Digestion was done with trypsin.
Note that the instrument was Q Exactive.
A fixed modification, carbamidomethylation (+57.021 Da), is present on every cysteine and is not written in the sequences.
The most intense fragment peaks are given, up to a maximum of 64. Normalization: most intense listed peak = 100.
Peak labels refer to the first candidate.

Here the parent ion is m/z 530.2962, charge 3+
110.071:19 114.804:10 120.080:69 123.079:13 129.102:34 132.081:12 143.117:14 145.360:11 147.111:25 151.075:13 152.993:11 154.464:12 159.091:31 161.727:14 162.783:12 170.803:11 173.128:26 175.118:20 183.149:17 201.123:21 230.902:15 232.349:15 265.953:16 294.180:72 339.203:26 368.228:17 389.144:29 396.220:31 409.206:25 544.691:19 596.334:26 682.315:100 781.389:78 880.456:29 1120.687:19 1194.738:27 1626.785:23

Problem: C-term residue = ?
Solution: K, lysine.

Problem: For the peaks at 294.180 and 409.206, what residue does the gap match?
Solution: Between the peaks lies a gap of 115.026, matching aspartate (D), for which the residue mass is 115.027.

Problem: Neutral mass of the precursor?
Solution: Mass (neutral) 1587.867 Da, computed as (m/z − 1.00728) × 3.

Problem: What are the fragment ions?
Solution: 120.080 -> imm(F), 129.102 -> y1-H2O, 147.111 -> y1, 159.091 -> imm(W), 173.128 -> a2, 201.123 -> b2, 294.180 -> y2, 339.203 -> internal PLQ, 389.144 -> internal SWD, 396.220 -> internal PLQG, 409.206 -> y3, 596.334 -> b6, 682.315 -> y5, 781.389 -> y6, 880.456 -> y7

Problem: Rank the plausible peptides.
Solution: LSPLQGIVVSWDFK (0.99)

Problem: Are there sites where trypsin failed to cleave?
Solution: No.

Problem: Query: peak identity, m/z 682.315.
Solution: m/z 682.315 is assigned as y5, that is, the last 5 residues (SWDFK), charge 1+.

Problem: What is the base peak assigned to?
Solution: It is y5 at m/z 682.315: the last 5 residues (SWDFK), charge 1+.